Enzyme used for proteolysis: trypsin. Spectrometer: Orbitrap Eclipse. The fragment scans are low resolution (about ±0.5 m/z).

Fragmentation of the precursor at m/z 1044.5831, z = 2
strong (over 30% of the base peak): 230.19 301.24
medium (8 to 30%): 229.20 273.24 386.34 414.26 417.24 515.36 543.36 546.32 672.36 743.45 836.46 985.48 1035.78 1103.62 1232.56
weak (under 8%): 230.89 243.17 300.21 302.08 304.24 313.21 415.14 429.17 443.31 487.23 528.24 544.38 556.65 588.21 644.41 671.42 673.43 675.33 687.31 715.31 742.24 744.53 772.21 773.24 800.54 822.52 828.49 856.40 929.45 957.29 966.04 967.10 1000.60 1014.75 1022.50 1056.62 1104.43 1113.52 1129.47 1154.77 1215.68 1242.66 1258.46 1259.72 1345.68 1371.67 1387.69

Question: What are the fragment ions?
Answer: a1 at 273.24, b1 at 301.24, y2 at 304.24, a2 at 386.34, b2 at 414.26, b2 isotope at 415.14, y3 at 417.24, a3 at 515.36, y4-H2O at 528.24, b3 at 543.36, b3 isotope at 544.38, y4 at 546.32, a4 at 644.41, b4 at 672.36, y5 at 675.33, b5 at 743.45, b5 isotope at 744.53, a6 at 828.49, b11 2+ at 836.46, b6 at 856.40, b7 at 985.48, precursor-H2O 2+ at 1035.78, b8 at 1056.62, y7 at 1103.62, y7 isotope at 1104.43, y8-NH3 at 1215.68, y8 at 1232.56, y9 at 1345.68

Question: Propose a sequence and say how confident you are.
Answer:
#1 (tmt)-ALEEALEAK(tmt)EELER	almost certain, 99%

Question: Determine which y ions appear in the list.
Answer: y2, y3, y4, y5, y7, y8 and y9.

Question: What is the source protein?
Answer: Myosin-11 (Myh11, O08638), residues 1491 to 1504.